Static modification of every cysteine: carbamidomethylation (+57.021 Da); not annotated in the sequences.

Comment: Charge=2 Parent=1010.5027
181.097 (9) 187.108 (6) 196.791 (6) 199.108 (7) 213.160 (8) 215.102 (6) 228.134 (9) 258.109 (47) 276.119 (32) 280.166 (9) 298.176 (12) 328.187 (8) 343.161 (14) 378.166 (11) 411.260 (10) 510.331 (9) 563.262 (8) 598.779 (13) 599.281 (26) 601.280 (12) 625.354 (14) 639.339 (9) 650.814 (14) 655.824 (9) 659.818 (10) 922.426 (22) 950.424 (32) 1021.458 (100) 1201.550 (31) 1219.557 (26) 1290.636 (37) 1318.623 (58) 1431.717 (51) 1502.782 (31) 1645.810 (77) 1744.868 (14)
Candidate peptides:
1) SDEGERYIAPTVLVDVQE - 90%
Chemical formula: C87H138N22O33 | Monoisotopic mass: 2018.9797 Da | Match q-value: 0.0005 | Residues whose order the peaks leave open: S1-I8, P10-T11, V14-D15, Q17-E18
Annotation: 181.10 internal PT-H2O, 187.11 internal VD-CO, 199.11 internal PT, 213.16 internal VL, 215.10 internal VD, 228.13 internal VQ, 258.11 y2-H2O, 276.12 y2, 280.17 internal PTV-H2O, 298.18 internal PTV, 328.19 internal LVD, 343.16 internal DVQ, 411.26 internal PTVL, 510.33 internal PTVLV, 601.28 b11-H2O^2, 625.35 internal PTVLVD, 650.81 b12-H2O^2, 659.82 b12^2, 922.43 a8, 950.42 b8, 1021.46 b9, 1201.55 b11-H2O, 1219.56 b11, 1290.64 a12, 1318.62 b12, 1431.72 b13, 1645.81 b15, 1744.87 b16

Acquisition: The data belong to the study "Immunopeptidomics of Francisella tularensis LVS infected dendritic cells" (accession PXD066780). The study identifies MHC class II peptides from Francisella tularensis presented by mouse bone marrow-derived dendritic cells infected with the LVS strain or its dsbA deletion mutant, with lipopolysaccharide-stimulated uninfected cells as controls. It also compares the proteomes of in vitro cultured LVS and LVS dsbA mutant bacteria by label-free quantitation. Proteolytic digestion was not part of the sample preparation. The data come from Q Exactive.